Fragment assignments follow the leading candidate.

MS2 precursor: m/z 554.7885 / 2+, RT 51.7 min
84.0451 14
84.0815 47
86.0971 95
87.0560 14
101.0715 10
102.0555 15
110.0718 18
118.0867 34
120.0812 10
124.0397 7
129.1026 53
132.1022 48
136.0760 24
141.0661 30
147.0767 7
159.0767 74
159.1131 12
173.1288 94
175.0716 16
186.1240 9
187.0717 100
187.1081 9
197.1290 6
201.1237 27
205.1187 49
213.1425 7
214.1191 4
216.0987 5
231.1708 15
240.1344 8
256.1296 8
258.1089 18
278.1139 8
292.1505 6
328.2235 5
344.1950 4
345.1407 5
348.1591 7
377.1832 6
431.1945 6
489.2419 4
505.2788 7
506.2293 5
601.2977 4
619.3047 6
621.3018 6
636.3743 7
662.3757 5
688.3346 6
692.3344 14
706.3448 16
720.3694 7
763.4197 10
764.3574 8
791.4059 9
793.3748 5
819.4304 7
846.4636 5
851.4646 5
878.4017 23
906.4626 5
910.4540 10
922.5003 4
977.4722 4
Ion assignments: 187.07 b2, 86.10 immonium L/I, 159.08 a2, 132.10 y1, 84.08 immonium K-NH3, 136.08 immonium Y, 878.40 b8, 258.11 b3, 102.06 immonium E, 231.17 y2, 87.06 immonium N, 84.05 immonium E-H2O, 101.07 immonium Q, 186.12 internal NV-CO, 278.11 internal YN, 764.36 b7, 505.28 internal KYNV, 636.37 y5, 377.18 internal YNV, 431.19 b8-NH3(2+), 216.10 internal SQ, 345.14 b4, 851.46 y7, 214.12 internal NV, 601.30 b6, 344.20 internal SQK, 489.24 b9(2+), 977.47 b9, 922.50 y8
First choice: GEASQKYNVL (high, 99%)
PTMs: none
Elemental formula: C48H77N13O17
Monoisotopic mass: 1107.5560 Da
Mass error: +5.8 ppm
Matched intensity: 53%
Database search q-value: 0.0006
From protein: Mediator of RNA polymerase II transcription subunit 13-like (MED13L, Q71F56)
Organism: Homo sapiens
Precursor neutral mass: 1107.562 Da

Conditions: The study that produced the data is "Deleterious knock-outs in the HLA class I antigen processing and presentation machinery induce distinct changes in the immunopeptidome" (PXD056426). Species sampled: Homo sapiens. Recorded for this sample: strain: HAP1; material: cultured cells; extract: HLA class I immunopeptides (W6/32 immunoprecipitation). Protease digestion: not performed. Precursors were fragmented using HCD; instrument: Q Exactive HF.